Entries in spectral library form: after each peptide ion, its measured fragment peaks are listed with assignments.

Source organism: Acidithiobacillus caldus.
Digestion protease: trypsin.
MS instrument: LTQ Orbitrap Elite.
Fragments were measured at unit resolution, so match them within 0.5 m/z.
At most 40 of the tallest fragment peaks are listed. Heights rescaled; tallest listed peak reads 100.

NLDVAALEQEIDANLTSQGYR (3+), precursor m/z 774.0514
395.17 22 y3
442.23 12 b4
523.23 14 y4
545.38 32
567.28 12 b6-17
584.33 19 b6
610.35 35 y5
697.40 30 b7
698.43 22
706.38 15
711.38 73 y6
712.37 21 y6 isotope
756.39 32
759.63 21
762.07 16
762.42 24
762.74 26
765.31 15
805.42 22 b15(2+)
813.61 13
824.54 13 y7
855.95 14 b16(2+)
856.47 20
868.95 13 y15(2+)
869.45 16
890.95 13
931.47 24
938.44 17 y8
940.56 28
941.02 13
954.51 21 b9
963.49 16 b18(2+)
992.50 23
1038.57 19
1046.99 35 y19(2+)
1047.49 17
1047.88 14
1073.52 78 b20(2+)
1074.05 100
1083.55 14 b10
Confidence in the match: almost certain, 99%

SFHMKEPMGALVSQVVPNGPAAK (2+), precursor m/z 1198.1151
443.27 8 y5
636.39 8 y7-18
637.36 17 y7-17
654.38 77 y7
655.38 13 y7 isotope
742.34 47 b6-18
753.43 20 y8
760.41 24 b6
947.07 10 y19(2+)
988.59 9 b8
1012.59 10 y20(2+)
1067.68 25 y11
1068.64 12 y11 isotope
1081.10 13
1081.58 19
1116.56 18 b10
1125.06 12 b22(2+)
1125.63 20
1126.14 11
1166.79 21 y12
1176.11 16
1180.21 14
1180.65 28
1181.14 24
1181.65 8
1229.61 10 b11
1279.80 12 y13
1328.68 29 b12
1329.65 7 b12 isotope
1407.91 9 y15
1635.90 90 y17
1636.91 48 y17 isotope
1642.80 29 b15
1643.75 14 b15 isotope
1726.86 9
1741.86 100 b16
1742.93 64 b16 isotope
1747.99 9 y18-17
1764.87 14 y18
1765.14 9
Confidence in the match: almost certain, 99%

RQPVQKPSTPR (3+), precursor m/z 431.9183
129.04 7 a1
227.08 6
233.11 10
240.08 7
261.11 6
279.11 20 y5(2+) or b7(3+)
279.59 6
285.12 8 b2
338.18 5
343.16 7 y6(2+)
347.18 100
347.66 10
359.16 4
360.21 10 b6-18(2+)
414.19 7
417.63 6
422.20 8
422.70 8
423.20 15
423.68 10
426.23 6
460.24 6 y4
475.27 4
481.29 21 b4
482.29 5 b4 isotope
497.26 7
504.28 4
531.73 4
532.27 5
557.29 86 y5
558.31 22 y5 isotope
559.27 4
586.29 5
604.32 22
609.34 37 b5
610.37 10 b5 isotope
693.38 12
717.37 11
737.44 11 b6
738.48 4 b6 isotope
Confidence in the match: almost certain, 99%

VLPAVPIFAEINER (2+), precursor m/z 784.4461
268.09 7
339.22 2
367.23 5
381.24 3 b4
452.37 5 a5
480.33 28 b5
481.35 5 b5 isotope
531.30 2 y4
544.83 2 y9(2+)
660.36 3 y5
669.90 2
678.43 100 y12(2+)
678.89 84
731.51 3 y6
762.47 5
762.88 6
763.44 3
767.43 3
775.41 4 precursor-18(2+)
775.92 11
776.40 4
815.48 2
869.89 3
878.49 3 y7
890.96 2
908.64 2 b9
997.99 3
998.50 4
998.94 4
999.62 2
1011.52 3
1033.49 3
1034.00 9
1034.50 5
1088.62 72 y9
1089.59 38 y9 isotope
1103.06 2
1187.62 2 y10
1355.69 2 y12
1356.82 2
Confidence in the match: almost certain, 99%

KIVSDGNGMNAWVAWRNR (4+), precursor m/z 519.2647
187.06 3
211.09 3
341.26 10 b3
373.13 3
391.58 10 y9(3+)
401.22 6 y6(2+)
405.21 19
415.25 4
429.22 9
429.81 6
443.21 13 b9-17(2+) or b9-18(2+)
494.31 28 y7(2+)
502.29 14
510.22 17
510.53 45
510.79 33
511.04 44
529.83 32 y8(2+)
530.32 18
586.84 100 y9(2+)
587.32 49
587.86 16
606.36 9
621.65 17
643.33 14
643.72 13
665.82 55
666.35 19
680.86 13 y11(2+)
715.35 59
715.90 25
720.39 7
720.91 7
753.31 5 b8-18
771.43 3 b8
772.47 6
815.43 3
858.39 9 y15-18(2+)
858.95 7
859.41 5
Confidence in the match: almost certain, 99%